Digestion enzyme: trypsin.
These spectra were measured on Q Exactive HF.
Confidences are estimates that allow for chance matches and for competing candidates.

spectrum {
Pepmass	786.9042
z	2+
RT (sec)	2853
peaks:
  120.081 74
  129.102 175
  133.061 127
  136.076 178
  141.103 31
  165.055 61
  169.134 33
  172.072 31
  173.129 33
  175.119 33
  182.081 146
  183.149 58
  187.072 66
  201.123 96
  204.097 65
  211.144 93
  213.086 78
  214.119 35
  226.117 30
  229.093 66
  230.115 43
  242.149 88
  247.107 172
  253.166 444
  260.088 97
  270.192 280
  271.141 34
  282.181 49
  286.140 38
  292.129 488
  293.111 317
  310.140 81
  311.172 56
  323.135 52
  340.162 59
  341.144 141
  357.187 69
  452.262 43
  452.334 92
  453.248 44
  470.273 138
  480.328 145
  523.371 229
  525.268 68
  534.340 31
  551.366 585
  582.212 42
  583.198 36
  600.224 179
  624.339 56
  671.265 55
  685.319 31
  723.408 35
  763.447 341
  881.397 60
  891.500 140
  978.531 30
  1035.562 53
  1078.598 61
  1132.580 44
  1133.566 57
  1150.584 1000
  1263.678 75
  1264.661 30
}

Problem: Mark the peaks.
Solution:
| m/z | ion |
|---|---|
| 182.081 | y1 |
| 310.140 | y2 |
| 270.192 | b2 |
| 480.328 | b4 |
| 551.366 | b5 |
| 763.447 | b7 |
| 891.500 | b8 |
| 978.531 | b9 |
| 1035.562 | b10 |
| 1150.584 | b11 |
| 1263.678 | b12 |
| 292.129 | y2-H2O |
| 293.111 | y2-NH3 |
| 253.166 | b2-NH3 |
| 534.340 | b5-NH3 |
| 1132.580 | b11-H2O |
| 1133.566 | b11-NH3 |
| 452.334 | a4 |
| 523.371 | a5 |
| 183.149 | PL-CO internal |
| 211.144 | PL internal |
| 213.086 | PD internal |
| 242.149 | IQ internal |
| 260.088 | SGD internal |
| 282.181 | PLA internal |
| 286.140 | GDI internal |
| 341.144 | PDQ internal |
| 600.224 | PDQSGD internal |
| 136.076 | imm(Y) |

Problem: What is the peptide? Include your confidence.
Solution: LRPLAPDQSGDIQY (very strong, 99%)